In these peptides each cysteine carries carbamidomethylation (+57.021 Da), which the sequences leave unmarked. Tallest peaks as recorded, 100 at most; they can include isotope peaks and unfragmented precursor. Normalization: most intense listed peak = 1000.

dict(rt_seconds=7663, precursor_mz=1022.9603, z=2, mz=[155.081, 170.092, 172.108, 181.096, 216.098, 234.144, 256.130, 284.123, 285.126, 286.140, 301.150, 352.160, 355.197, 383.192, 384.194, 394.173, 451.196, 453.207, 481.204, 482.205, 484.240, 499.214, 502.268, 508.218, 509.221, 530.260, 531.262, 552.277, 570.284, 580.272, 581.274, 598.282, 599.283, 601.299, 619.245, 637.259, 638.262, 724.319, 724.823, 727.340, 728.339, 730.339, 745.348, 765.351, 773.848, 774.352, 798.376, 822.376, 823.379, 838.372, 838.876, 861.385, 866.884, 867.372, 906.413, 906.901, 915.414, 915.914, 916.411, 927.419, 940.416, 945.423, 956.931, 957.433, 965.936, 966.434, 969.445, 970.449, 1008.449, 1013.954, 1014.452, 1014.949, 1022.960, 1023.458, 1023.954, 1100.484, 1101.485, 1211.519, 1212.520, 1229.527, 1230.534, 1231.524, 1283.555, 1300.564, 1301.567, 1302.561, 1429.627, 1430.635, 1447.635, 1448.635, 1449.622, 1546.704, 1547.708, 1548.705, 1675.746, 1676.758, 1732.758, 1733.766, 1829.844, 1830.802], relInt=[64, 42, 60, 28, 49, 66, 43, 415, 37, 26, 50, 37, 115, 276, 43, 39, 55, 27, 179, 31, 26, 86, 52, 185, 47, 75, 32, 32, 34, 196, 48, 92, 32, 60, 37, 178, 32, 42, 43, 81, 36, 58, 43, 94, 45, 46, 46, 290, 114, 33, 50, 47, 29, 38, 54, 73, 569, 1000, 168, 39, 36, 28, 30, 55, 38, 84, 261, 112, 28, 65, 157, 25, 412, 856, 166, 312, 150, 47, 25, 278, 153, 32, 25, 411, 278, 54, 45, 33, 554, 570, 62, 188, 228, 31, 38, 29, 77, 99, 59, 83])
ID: GGTPGEVFAEMFGKEGGCSK, probability 99%
Modifications: only the fixed ones
Theoretical neutral mass: 2043.9030 Da
Explained intensity: 93%
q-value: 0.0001
Neutral mass: 2043.906 Da
Residues the ladder does not order: S19-K20
Fragment assignments: 155.081 internal-PG, 216.098 b3, 234.144 y2, 256.130 internal-GTP, 284.123 internal-PGE, 285.126 internal-PGE isotope, 286.140 internal-GEV, 352.160 b5-H2O, 383.192 internal-PGEV, 384.194 internal-PGEV isotope, 394.173 y3, 451.196 y4, 481.204 b6-H2O, 482.205 b6-H2O isotope, 499.214 b6, 508.218 y5, 509.221 y5 isotope, 530.260 internal-PGEVF, 531.262 internal-PGEVF isotope, 570.284 a7, 580.272 b7-H2O, 581.274 b7-H2O isotope, 598.282 b7, 599.283 b7 isotope, 601.299 internal-PGEVFA, 619.245 y6-H2O, 637.259 y6, 638.262 y6 isotope, 724.319 y13++, 724.823 y13++ isotope, 727.340 b8-H2O, 728.339 b8-H2O isotope, 745.348 b8, 765.351 y7, 773.848 y14++, 774.352 y14++ isotope, 798.376 b9-H2O, 822.376 y8, 823.379 y8 isotope, 838.372 y15++, 838.876 y15++ isotope, 866.884 y16++, 906.413 y17-H2O++, 906.901 y17-NH3++, 915.414 y17++, 915.914 y17++ isotope, 916.411 y17++ 2nd isotope, 927.419 b10-H2O, 945.423 b10, 956.931 y18-H2O++, 957.433 y18-NH3++, 965.936 y18++, 966.434 y18++ isotope, 969.445 y9, 970.449 y9 isotope, 1013.954 p-H2O++, 1014.452 p-NH3++, 1014.949 p-NH3++ isotope, 1022.960 p++, 1023.458 p++ isotope, 1023.954 p++ 2nd isotope, 1100.484 y10, 1101.485 y10 isotope, 1211.519 y11-H2O, 1212.520 y11-H2O isotope, 1229.527 y11, 1230.534 y11 isotope, 1283.555 y12-NH3, 1300.564 y12, 1301.567 y12 isotope, 1302.561 y12 2nd isotope, 1429.627 y13-H2O, 1430.635 y13-H2O isotope, 1447.635 y13, 1448.635 y13 isotope, 1546.704 y14, 1547.708 y14 isotope, 1548.705 y14 2nd isotope, 1675.746 y15, 1676.758 y15 isotope, 1732.758 y16, 1733.766 y16 isotope

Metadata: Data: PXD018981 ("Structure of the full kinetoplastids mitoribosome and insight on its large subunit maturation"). The study covers Leishmania tarentolae and Trypanosoma cruzi cruzi. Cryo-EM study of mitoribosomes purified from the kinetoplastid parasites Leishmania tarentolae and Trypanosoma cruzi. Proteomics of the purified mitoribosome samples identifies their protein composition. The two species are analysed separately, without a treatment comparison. Digested with trypsin. The measurements were made on Q Exactive.